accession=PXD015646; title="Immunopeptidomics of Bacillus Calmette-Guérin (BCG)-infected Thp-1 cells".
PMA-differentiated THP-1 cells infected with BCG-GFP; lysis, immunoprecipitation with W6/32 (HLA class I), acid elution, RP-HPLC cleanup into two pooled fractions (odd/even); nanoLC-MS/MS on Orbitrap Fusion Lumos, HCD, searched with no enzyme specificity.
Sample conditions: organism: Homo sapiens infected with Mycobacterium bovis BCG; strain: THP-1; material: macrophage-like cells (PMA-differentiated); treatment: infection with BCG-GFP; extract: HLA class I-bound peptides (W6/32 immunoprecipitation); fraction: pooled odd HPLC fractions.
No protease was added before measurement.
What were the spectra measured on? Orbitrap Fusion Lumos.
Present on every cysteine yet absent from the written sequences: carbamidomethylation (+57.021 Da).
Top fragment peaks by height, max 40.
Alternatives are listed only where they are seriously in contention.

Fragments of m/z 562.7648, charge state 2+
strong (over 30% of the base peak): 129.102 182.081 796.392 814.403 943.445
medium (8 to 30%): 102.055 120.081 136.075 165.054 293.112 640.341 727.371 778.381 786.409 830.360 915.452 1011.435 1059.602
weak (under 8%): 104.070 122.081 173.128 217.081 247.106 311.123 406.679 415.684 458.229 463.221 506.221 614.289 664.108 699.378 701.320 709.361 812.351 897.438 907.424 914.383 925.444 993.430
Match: LPREGSSSEY
How sure: 0.99
Mods: none
Molecular formula: C47H73N13O19
Calculated mass: 1123.5146 Da
Mass error: +0.4 ppm
Matched intensity: 72%
Bonds covered: 6 of 9
Peak assignments: 182.081 -> y1 | 311.123 -> y2 | 914.383 -> y8 | 1011.435 -> y9 | 506.221 -> y9^2 | 640.341 -> b6 | 727.371 -> b7 | 814.403 -> b8 | 943.445 -> b9 | 293.112 -> y2-H2O | 993.430 -> y9-H2O | 709.361 -> b7-H2O | 796.392 -> b8-H2O | 463.221 -> b9-H2O^2 | 699.378 -> a7 | 786.409 -> a8 | 915.452 -> a9 | 217.081 -> internal SE | 614.289 -> internal PREGSS | 102.055 -> immonium E | 136.075 -> immonium Y